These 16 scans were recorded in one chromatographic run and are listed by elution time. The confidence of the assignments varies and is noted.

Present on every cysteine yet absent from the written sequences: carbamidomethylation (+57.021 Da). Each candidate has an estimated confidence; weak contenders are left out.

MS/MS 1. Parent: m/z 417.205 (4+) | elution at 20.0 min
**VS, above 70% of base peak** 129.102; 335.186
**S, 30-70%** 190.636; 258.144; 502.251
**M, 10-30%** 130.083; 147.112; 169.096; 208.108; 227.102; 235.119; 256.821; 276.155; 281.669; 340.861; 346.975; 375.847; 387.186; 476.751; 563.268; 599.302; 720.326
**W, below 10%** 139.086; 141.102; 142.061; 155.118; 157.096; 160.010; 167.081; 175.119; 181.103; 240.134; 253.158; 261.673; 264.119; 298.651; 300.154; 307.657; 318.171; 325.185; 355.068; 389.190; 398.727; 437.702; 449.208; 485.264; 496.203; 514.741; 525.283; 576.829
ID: KKPAPGPHSS(ph)PPEEK
Chance of being right: 0.65
Alternatives: KKPAPGPHS(ph)SPPEEK (0.25)
Assignments (first sequence): b2(2+) 129.10 | internal-PA-CO 141.10 | y1 147.11 | internal-PA 169.10 | internal-PE 227.10 | internal-PH 235.12 | b5-NH3(2+) 253.16 | y2-H2O 258.14 | b5(2+) 261.67 | y2 276.16 | b6-NH3(2+) 281.67 | y5(2+) 300.15 | y3-H2O 387.19 | internal-PGPH 389.19 | b8-NH3(2+) 398.73 | b10-H3PO4(2+) 485.26 | y4 502.25 | y5 599.30

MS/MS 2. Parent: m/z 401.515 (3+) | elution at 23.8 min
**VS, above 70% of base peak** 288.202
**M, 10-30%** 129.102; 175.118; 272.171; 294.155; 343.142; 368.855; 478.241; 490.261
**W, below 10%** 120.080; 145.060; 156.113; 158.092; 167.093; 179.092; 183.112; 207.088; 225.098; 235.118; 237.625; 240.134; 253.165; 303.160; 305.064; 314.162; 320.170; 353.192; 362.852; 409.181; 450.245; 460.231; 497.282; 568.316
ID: HS(ph)LTGHSDIR
Chance of being right: 0.75
Alternatives: HSLT(ph)GHSDIR (0.25)
Assignments (first sequence): y1-NH3 158.09 | y1 175.12 | b2-H3PO4 207.09 | internal-HS 225.10 | y2 288.20 | b2 305.06 | y5(2+) 314.16 | b3-H3PO4 320.17 | precursor-H3PO4(3+) 368.86 | b8-H3PO4(2+) 409.18 | b5-H3PO4 478.24 | y4 490.26

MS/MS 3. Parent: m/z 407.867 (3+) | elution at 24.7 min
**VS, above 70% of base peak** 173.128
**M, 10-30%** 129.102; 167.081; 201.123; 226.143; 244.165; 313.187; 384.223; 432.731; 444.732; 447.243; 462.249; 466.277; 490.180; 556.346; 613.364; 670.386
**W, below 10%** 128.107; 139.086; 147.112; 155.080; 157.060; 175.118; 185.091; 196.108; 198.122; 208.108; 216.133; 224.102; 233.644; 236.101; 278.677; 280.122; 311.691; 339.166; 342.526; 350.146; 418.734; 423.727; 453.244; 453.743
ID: SLSS(ph)PGGPSKPK
Chance of being right: 0.95
Residues whose order the peaks leave open: S1-L2, S3-S4, P8-K10
Assignments: y1-H2O 129.10 | y1 147.11 | internal-PG 155.08 | internal-PS-H2O 167.08 | a2 173.13 | internal-PS 185.09 | internal-SK-H2O 198.12 | b2 201.12 | internal-SK 216.13 | y2 244.17 | y5(2+) 278.68 | internal-PSK 313.19 | y8(2+) 384.22 | y9-H3PO4(2+) 418.73 | y10-H3PO4(2+) 462.25 | y5 556.35 | y6 613.36 | y7 670.39

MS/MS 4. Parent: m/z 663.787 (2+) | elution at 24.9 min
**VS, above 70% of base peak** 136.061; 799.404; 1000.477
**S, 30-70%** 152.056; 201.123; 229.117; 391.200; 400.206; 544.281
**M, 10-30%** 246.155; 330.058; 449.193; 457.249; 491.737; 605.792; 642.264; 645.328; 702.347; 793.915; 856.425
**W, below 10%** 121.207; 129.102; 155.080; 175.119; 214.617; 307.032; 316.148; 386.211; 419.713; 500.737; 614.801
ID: VESGGPGTSAAS(ph)AR
Chance of being right: 0.98
Residues whose order the peaks leave open: V1-E2, P6-T8, S9-S12
Assignments: internal-GP 155.08 | y1 175.12 | a2 201.12 | b2 229.12 | y2 246.16 | b3 316.15 | y4-H3PO4 386.21 | y9-H3PO4(2+) 400.21 | y9(2+) 449.19 | y5-H3PO4 457.25 | y12-H3PO4(2+) 500.74 | y6-H3PO4 544.28 | precursor-H3PO4(2+) 614.80 | y6 642.26 | y7-H3PO4 645.33 | y8-H3PO4 702.35 | y9-H3PO4 799.40 | y10-H3PO4 856.43 | y12-H3PO4 1000.48

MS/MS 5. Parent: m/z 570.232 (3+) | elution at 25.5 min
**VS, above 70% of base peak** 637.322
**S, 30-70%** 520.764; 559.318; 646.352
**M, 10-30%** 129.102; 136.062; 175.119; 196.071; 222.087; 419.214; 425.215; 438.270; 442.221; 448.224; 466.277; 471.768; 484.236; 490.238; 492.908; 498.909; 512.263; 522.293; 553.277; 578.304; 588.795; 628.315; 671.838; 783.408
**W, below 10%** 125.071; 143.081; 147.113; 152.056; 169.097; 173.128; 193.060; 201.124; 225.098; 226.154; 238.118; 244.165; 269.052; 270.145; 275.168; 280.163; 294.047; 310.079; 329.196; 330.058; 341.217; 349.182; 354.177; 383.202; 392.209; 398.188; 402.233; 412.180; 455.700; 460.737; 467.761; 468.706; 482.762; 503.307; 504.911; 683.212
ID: S(ph)TS(ph)PAGQHHSPISSR
Chance of being right: 0.75
Alternatives: ST(ph)S(ph)PAGQHHSPISSR (0.20)
Assignments (first sequence): internal-PA 169.10 | internal-IS-CO 173.13 | y1 175.12 | internal-IS 201.12 | internal-HS 225.10 | b2 269.05 | y5(2+) 280.16 | y3 349.18 | internal-PAGQ 354.18 | y7-H2O(2+) 383.20 | y7(2+) 392.21 | y12(3+) 425.22 | y8(2+) 460.74 | y10(2+) 553.28 | y5 559.32 | y11(2+) 588.80 | y12-H2O(2+) 628.32 | y12(2+) 637.32 | y6 646.35 | y13-H3PO4(2+) 671.84 | y7 783.41

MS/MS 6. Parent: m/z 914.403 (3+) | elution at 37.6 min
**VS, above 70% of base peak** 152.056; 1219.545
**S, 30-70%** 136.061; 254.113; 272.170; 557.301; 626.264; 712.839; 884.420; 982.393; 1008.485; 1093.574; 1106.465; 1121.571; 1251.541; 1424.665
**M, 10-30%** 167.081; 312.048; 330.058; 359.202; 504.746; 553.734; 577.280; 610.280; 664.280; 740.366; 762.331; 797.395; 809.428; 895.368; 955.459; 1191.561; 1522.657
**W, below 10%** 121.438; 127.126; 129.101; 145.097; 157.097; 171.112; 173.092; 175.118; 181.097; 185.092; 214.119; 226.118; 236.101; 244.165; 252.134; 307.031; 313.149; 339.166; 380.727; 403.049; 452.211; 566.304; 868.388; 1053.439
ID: ATAS(ph)PRPSSGNIPSSPTASGGGS(ph)PTSPR
Chance of being right: 0.98
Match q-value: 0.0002
Residues whose order the peaks leave open: A1-T2, A3-R6, P7-N11, P13-S15, P16-T17, G20-S23, P24-T25
Assignments: a2 145.10 | internal-PS-CO 157.10 | internal-PS-H2O 167.08 | b2 173.09 | y1 175.12 | internal-PS 185.09 | b3-H2O 226.12 | y2 272.17 | b4-H3PO4 313.15 | y3 359.20 | b11-H3PO4(2+) 504.75 | b11(2+) 553.73 | y5 557.30 | b6-H3PO4 566.30 | y13-H3PO4(2+) 577.28 | b12(2+) 610.28 | y13(2+) 626.26 | b6 664.28 | y16-H3PO4(2+) 712.84 | y8-H3PO4 740.37 | y9-H3PO4 797.40 | y10-H3PO4 884.42 | y9 895.37 | y11-H3PO4 955.46 | y10 982.39 | b11-H3PO4 1008.49 | y11 1053.44 | b11 1106.47 | b12-H3PO4 1121.57 | b12 1219.55 | y13 1251.54 | y16-H3PO4 1424.67 | y16 1522.66

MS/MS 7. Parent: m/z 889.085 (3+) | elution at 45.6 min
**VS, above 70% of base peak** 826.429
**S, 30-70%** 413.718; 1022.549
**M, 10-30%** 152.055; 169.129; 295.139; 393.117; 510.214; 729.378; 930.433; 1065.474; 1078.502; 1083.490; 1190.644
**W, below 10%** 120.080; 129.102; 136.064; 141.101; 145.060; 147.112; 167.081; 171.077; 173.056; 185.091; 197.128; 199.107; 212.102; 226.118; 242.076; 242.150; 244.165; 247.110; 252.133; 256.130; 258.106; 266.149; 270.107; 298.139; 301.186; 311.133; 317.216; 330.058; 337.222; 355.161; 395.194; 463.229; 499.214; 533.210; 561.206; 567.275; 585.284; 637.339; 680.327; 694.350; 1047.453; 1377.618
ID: TPTPSTPGDTQPNT(ph)PAPVPPAEDGIK
Chance of being right: 0.90
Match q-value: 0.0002
Residues whose order the peaks leave open: T1-P2, T3-T6, P7-Q11, P12-T14, P15-A16, P17-V18, P20-D23, G24-I25
Assignments: y1-H2O 129.10 | internal-GD-CO 145.06 | y1 147.11 | internal-PS-H2O 167.08 | internal-GD 173.06 | internal-PS 185.09 | internal-PV 197.13 | b2 199.11 | internal-PN 212.10 | internal-QP 226.12 | internal-TPG 256.13 | internal-PAP 266.15 | internal-PGD 270.11 | internal-PAE 298.14 | y3 317.22 | internal-PNT(ph) 393.12 | internal-PPAE 395.19 | y8(2+) 413.72 | internal-PGDTQ 499.21 | internal-PPAED 510.21 | internal-PNT(ph)PA 561.21 | b6-H2O 567.28 | b6 585.28 | y13-H3PO4(2+) 637.34 | y7 729.38 | y8 826.43 | y10 1022.55 | b11-H2O 1065.47 | b11 1083.49 | y12 1190.64 | b14-H3PO4 1377.62

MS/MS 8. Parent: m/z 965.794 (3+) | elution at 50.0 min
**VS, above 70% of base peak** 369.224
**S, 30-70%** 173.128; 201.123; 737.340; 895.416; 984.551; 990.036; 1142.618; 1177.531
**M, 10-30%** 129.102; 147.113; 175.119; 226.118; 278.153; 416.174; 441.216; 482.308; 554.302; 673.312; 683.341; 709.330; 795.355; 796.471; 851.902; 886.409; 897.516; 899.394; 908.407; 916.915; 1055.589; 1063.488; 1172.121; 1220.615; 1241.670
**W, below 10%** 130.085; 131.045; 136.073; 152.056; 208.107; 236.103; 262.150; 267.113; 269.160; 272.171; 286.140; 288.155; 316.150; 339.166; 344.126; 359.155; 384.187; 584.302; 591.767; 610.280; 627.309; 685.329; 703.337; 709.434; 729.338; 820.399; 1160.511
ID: TVSS(ph)PPTS(ph)PRPGSAATVSASTSNIIPPR
Chance of being right: 0.90
Residues whose order the peaks leave open: T1-V2, S4-S8, P9-V17, N23-I24
Assignments: a2 173.13 | y1 175.12 | b2 201.12 | y2 272.17 | b3 288.16 | y3 369.22 | internal-PGSAA 384.19 | y4 482.31 | y6 709.43 | y7 796.47 | y8 897.52 | y9 984.55 | y20(2+) 990.04 | y10 1055.59 | y11 1142.62 | y24-H3PO4(2+) 1172.12

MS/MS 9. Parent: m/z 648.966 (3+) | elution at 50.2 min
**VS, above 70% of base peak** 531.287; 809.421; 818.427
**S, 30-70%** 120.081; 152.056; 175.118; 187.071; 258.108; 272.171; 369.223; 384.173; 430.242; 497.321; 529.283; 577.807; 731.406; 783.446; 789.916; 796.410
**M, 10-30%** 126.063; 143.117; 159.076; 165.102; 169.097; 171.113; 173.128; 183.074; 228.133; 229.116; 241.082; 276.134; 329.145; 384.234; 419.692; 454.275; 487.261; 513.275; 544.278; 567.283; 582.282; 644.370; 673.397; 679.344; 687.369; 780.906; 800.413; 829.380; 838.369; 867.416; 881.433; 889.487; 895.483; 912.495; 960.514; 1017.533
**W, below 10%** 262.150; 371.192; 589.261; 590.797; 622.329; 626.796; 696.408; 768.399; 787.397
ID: LGGLRPES(ph)PESLTS(ph)VSR
Chance of being right: 0.85
Alternatives: LGGLRPES(ph)PESLTSVS(ph)R (0.10)
Residues whose order the peaks leave open: L1-G2, L4-R5, P6-E10, S11-V15
Assignments (first sequence): a2 143.12 | b2 171.11 | y1 175.12 | b3 228.13 | y2 262.15 | internal-GGLR 384.23 | y4-H3PO4 430.24 | b5 497.32 | y5-H3PO4 531.29 | y6-H3PO4 644.37 | y7-H3PO4 731.41 | y7 829.38 | y16-H3PO4(2+) 867.42 | b9-H3PO4 889.49

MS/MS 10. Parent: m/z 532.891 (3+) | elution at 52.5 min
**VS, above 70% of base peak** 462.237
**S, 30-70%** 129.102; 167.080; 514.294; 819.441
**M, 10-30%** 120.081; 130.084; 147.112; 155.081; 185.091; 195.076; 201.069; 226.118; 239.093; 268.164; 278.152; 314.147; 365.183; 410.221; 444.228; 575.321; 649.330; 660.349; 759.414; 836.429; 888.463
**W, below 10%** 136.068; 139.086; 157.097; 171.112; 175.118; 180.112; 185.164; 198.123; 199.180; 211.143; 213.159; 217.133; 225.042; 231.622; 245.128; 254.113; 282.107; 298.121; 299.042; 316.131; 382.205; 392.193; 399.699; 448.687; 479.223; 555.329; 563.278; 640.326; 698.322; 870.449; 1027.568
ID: MS(ph)PSKS(ph)PFLPSMK
Chance of being right: 0.80
Alternatives: MS(ph)PS(ph)KSPFLPSMK (0.15)
Assignments (first sequence): F immonium 120.08 | y1-H2O 129.10 | y1-NH3 130.08 | y1 147.11 | internal-PS-CO 157.10 | internal-PS-H2O 167.08 | internal-PS 185.09 | b2-H3PO4 201.07 | internal-LP 211.14 | internal-PF-CO 217.13 | y4(2+) 231.62 | internal-PF 245.13 | y2 278.15 | b3-H3PO4 298.12 | b2 299.04 | internal-PSM 316.13 | y3 365.18 | y7(2+) 410.22 | y4-H2O 444.23 | y4 462.24 | y5 575.32 | y7 819.44 | y8-H3PO4 888.46

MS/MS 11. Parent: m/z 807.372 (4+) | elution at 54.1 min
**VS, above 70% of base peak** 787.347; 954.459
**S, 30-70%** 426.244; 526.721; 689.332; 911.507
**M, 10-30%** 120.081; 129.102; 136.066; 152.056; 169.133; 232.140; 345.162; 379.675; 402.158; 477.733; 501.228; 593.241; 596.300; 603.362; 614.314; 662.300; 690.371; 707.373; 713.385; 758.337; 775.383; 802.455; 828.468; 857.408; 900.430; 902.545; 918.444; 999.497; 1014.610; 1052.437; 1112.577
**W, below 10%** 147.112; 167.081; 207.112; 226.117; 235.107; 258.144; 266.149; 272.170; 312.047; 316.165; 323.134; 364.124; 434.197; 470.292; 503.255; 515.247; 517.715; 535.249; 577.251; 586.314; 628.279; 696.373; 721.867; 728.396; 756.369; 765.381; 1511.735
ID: FSVIRPQT(ph)PPPQTPSSCLTPVS(ph)PGTSDGR
Chance of being right: 0.70
Alternatives: FSVIRPQTPPPQTPSS(ph)CLTPVS(ph)PGTSDGR (0.10); FSVIRPQTPPPQTPSSCLT(ph)PVS(ph)PGTSDGR (0.05)
Assignments (first sequence): F immonium 120.08 | a2 207.11 | internal-PQ 226.12 | y2 232.14 | b2 235.11 | b3-H2O 316.17 | y7(2+) 345.16 | internal-PVS(ph) 364.12 | y8-H3PO4(2+) 379.68 | y4 434.20 | y10-H3PO4(2+) 477.73 | y10-H2O(2+) 517.72 | y10(2+) 526.72 | y5 535.25 | y11(2+) 577.25 | b5 603.36 | y7 689.33 | b13-H2O(2+) 756.37 | y8-H3PO4 758.34 | b13(2+) 765.38 | b7 828.47 | b15(2+) 857.41 | b8-H3PO4 911.51 | y10-H3PO4 954.46 | y10 1052.44 | b13-H2O 1511.74

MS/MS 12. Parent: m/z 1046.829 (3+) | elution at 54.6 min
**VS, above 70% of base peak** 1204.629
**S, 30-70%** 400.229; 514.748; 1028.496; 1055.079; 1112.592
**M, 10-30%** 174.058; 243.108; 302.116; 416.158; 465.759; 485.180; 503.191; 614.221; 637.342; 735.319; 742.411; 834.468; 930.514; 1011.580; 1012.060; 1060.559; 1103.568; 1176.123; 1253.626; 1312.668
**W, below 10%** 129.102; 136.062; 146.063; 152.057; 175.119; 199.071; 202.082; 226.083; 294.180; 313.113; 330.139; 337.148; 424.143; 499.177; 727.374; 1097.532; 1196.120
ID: (ac)-MQNSEGGADSPASVALRPSAAAPPVPAS(ph)PQR
Chance of being right: 0.90
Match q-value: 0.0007
Residues whose order the peaks leave open: E5-S10, P11-A22, P23-V25, P26-S28, P29-Q30
Assignments: a1 146.06 | b1 174.06 | y1 175.12 | internal-NS 202.08 | internal-QN 243.11 | internal-PPV 294.18 | b2 302.12 | internal-QNS 330.14 | y3 400.23 | b3 416.16 | y9-H3PO4(2+) 465.76 | b4-H2O 485.18 | b4 503.19 | y9(2+) 514.75 | b5-H2O 614.22 | y6-H3PO4 637.34 | y6 735.32 | y15-H3PO4(2+) 742.41 | y17-H3PO4(2+) 834.47 | y9-H3PO4 930.51 | y9 1028.50 | y22-H3PO4(2+) 1055.08 | y21(2+) 1060.56 | y23-H3PO4(2+) 1112.59

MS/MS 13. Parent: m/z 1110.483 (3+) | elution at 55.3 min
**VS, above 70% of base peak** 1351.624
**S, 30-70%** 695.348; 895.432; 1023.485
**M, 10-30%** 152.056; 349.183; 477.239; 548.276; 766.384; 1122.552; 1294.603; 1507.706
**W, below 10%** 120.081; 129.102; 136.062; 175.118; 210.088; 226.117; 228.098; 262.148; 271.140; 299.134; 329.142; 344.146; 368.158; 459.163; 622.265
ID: SASACSTPTHT(ph)PQDSLTGVGGDVQEAFAQSSR
Chance of being right: 0.25
Alternatives: SASACST(ph)PTHTPQDSLTGVGGDVQEAFAQSSR (0.20); SAS(ph)ACSTPTHTPQDSLTGVGGDVQEAFAQSSR (0.20); SASACSTPTHTPQDS(ph)LTGVGGDVQEAFAQSSR (0.10)
Assignments (first sequence): F immonium 120.08 | y1 175.12 | internal-PQ 226.12 | b3-H2O 228.10 | y2 262.15 | internal-GVGG 271.14 | b4-H2O 299.13 | internal-QEA 329.14 | y3 349.18 | b5-H2O 459.16 | y4 477.24 | y5 548.28 | y6 695.35 | y7 766.38 | y8 895.43 | y9 1023.49 | y10 1122.55 | y12 1294.60 | y13 1351.62 | y15 1507.71

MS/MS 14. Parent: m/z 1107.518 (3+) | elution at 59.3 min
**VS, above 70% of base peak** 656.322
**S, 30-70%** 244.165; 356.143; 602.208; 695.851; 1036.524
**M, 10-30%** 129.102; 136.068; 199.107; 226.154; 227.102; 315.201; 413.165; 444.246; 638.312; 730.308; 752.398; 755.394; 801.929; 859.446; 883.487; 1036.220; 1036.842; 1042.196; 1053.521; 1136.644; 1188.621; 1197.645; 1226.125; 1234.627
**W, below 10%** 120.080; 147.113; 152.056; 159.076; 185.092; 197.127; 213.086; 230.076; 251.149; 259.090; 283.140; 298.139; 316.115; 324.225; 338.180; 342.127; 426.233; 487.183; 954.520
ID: PEEMDKPLISLHLVDS(ph)DS(ph)SLAKVPDEAPK
Chance of being right: 0.35
Alternatives: PEEMDKPLISLHLVDS(ph)DSS(ph)LAKVPDEAPK (0.30); PEEMDKPLISLHLVDSDS(ph)S(ph)LAKVPDEAPK (0.30)
Assignments (first sequence): y1-H2O 129.10 | y1 147.11 | internal-PD-CO 185.09 | internal-VP 197.13 | a2 199.11 | internal-PD 213.09 | y2-H2O 226.15 | b2 227.10 | y2 244.17 | internal-LH 251.15 | internal-EE 259.09 | internal-EAP 298.14 | y3 315.20 | internal-DEA 316.12 | internal-PLI 324.23 | internal-SLH 338.18 | internal-PDE 342.13 | b3 356.14 | internal-PDEA 413.17 | y4-H2O 426.23 | y4 444.25 | b4 487.18 | b5 602.21 | y6-H2O 638.31 | y6 656.32 | b12(2+) 695.85 | b6 730.31 | b13(2+) 752.40 | y7 755.39 | b14(2+) 801.93 | b15(2+) 859.45 | y8 883.49 | y9 954.52 | b9 1053.52 | y11-H2O 1136.64

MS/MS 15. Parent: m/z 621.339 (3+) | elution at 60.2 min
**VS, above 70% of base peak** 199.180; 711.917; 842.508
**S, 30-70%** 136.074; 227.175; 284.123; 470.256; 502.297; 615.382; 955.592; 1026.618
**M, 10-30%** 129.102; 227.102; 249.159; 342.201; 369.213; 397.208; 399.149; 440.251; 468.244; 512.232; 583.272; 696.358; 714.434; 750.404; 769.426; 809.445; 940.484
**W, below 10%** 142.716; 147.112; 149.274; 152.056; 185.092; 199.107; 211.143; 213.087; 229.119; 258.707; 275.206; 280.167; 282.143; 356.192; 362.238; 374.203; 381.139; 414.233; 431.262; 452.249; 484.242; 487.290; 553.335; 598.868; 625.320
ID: ILDPEGLALGAVIAS(ph)SKK
Chance of being right: 0.85
Alternatives: ILDPEGLALGAVIASS(ph)KK (0.15)
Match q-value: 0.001
Residues whose order the peaks leave open: P4-G6, L7-A8, G10-S15
Assignments (first sequence): y1-H2O 129.10 | y1 147.11 | internal-DP-CO 185.09 | internal-PE-CO 199.11 | a2 199.18 | internal-DP 213.09 | internal-PE 227.10 | b2 227.18 | internal-LD 229.12 | y2 275.21 | internal-PEG 284.12 | b3 342.20 | y3 362.24 | internal-PEGL 397.21 | internal-DPEG 399.15 | y4-H3PO4 431.26 | internal-PEGLA 468.24 | y5-H3PO4 502.30 | y13-H3PO4(2+) 598.87 | y6-H3PO4 615.38 | b6 625.32 | y15-H3PO4(2+) 711.92 | y16-H3PO4(2+) 769.43 | b8 809.45 | y9-H3PO4 842.51 | y9 940.48 | y10-H3PO4 955.59 | y11-H3PO4 1026.62

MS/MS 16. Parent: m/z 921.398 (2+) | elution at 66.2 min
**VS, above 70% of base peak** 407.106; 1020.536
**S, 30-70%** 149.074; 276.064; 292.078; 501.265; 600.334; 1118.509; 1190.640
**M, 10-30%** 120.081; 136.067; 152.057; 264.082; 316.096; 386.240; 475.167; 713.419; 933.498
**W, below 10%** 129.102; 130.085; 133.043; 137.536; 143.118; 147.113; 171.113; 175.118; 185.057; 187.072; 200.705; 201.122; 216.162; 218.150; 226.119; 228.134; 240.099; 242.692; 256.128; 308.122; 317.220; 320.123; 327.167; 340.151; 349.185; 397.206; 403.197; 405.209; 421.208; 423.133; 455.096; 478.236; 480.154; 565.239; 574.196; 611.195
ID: MCDFGISGYLVDS(ph)VAK
Chance of being right: 0.99
Residues whose order the peaks leave open: M1-C2, F4-G5, S7-S13
Assignments: F immonium 120.08 | y1-H2O 129.10 | y1-NH3 130.09 | C(cam) immonium 133.04 | internal-GI-CO 143.12 | y1 147.11 | internal-GI 171.11 | y2-NH3 201.12 | y2 218.15 | a2 264.08 | internal-CD 276.06 | b2 292.08 | internal-SGY 308.12 | y3 317.22 | internal-DFG 320.12 | y4-H3PO4 386.24 | b3 407.11 | internal-ISGY 421.21 | internal-CDF 423.13 | internal-CDFG 480.15 | y5-H3PO4 501.27 | y6-H3PO4 600.33 | b5 611.20 | y7-H3PO4 713.42 | y9-H3PO4 933.50 | y10-H3PO4 1020.54 | y10 1118.51 | y12-H3PO4 1190.64

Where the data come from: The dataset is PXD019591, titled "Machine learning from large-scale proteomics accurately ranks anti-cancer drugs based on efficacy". The sample originates from Homo sapiens. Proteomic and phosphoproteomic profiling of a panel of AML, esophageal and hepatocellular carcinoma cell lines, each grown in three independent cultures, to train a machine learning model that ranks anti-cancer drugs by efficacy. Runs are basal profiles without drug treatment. Proteolytic enzyme: trypsin. Note that the instrument was Q Exactive Plus.